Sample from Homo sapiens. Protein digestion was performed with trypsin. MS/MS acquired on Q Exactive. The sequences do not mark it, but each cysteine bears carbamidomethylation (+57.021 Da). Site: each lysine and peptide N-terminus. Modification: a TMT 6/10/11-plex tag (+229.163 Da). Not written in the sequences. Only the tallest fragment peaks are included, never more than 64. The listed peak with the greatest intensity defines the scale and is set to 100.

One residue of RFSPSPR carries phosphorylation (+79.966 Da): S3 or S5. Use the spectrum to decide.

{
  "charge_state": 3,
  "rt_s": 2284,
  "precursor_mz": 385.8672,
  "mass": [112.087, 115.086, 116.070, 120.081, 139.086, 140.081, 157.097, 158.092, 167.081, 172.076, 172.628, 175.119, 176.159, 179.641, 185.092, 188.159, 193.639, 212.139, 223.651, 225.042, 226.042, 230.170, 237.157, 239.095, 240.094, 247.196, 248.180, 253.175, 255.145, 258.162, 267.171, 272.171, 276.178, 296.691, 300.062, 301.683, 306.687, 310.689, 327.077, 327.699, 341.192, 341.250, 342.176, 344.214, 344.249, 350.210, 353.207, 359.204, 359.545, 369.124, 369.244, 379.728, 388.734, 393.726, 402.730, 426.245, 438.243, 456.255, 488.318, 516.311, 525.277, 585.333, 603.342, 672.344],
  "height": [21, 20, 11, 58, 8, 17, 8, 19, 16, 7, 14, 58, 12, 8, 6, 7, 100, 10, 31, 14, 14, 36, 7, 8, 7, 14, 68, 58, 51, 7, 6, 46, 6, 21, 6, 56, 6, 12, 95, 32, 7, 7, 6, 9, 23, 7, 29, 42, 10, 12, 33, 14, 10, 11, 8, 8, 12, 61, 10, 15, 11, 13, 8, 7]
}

The answer is S3, corresponding to RFS(ph)PSPR. Modification at S3 explains y3 at 359.204 and y4 at 456.255; modification at S5 does not.

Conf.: 99%
Identified fragments: {"immonium R-17": 112.087, "immonium F": 120.081, "int PS-28": 157.097, "y1-17": 158.092, "int PS-18": 167.081, "y1": 175.119, "int PS": 185.092, "b1^2": 193.639, "cleaved tag": 230.170, "y2-17": 255.145, "b2^2": 267.171, "y2": 272.171, "b3-98^2": 301.683, "y3-18": 341.192, "y3-17": 342.176, "b4-98^2": 350.210, "precursor-98^3": 353.207, "y3": 359.204, "b5-98^2": 393.726, "y4-18": 438.243, "y4": 456.255, "b2-17": 516.311, "y5-98": 525.277, "a3": 672.344}